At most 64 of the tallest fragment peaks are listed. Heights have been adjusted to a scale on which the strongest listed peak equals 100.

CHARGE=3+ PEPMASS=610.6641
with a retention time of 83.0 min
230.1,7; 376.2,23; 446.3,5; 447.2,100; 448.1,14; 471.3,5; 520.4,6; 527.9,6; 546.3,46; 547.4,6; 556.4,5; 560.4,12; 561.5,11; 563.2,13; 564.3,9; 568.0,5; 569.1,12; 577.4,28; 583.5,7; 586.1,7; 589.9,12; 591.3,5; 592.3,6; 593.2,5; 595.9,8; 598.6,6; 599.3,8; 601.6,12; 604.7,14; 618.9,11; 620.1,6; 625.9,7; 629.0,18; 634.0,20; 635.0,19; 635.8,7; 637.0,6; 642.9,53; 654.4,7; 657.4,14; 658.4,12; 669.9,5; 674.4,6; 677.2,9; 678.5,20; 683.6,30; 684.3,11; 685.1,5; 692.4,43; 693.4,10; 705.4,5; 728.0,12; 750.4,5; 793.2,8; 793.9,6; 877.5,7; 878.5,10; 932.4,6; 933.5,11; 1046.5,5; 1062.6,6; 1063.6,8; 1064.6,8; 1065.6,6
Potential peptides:
1. FPSLLTHNENMVAK(+229.16), very strong, 99%
Formula: C79[13C]4H133N20[15N]O23S
Matched intensity: 49%
Bond coverage: 5 of 13
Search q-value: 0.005
Organism: Homo sapiens
Stretches of unproven order: F1-E9
Identified fragments: {"y(1)": 376.2, "y(2)": 447.2, "y(2) iso1": 448.1, "b(9)++": 520.4, "y(3)": 546.3, "y(3) iso1": 547.4, "b(10)++ or y(8)-H2O++": 577.4, "p-H2O+++": 604.7, "b(11)-H2O++": 634.0, "b(11)++": 642.9, "y(4)": 677.2, "b(12)-H2O++": 683.6, "b(12)++": 692.4, "b(13)++": 728.0}

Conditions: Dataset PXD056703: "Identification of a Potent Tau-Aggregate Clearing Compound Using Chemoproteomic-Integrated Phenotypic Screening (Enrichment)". Sample: Homo sapiens. Experimental condition: strain: SH-SY5Y; material: cell lysate; extract: streptavidin enrichment of probe-labelled proteins. For digestion, trypsin was used. Instrument: Orbitrap Fusion Lumos; fragmentation: CID. MS2 resolution: low (0.5 m/z tolerance).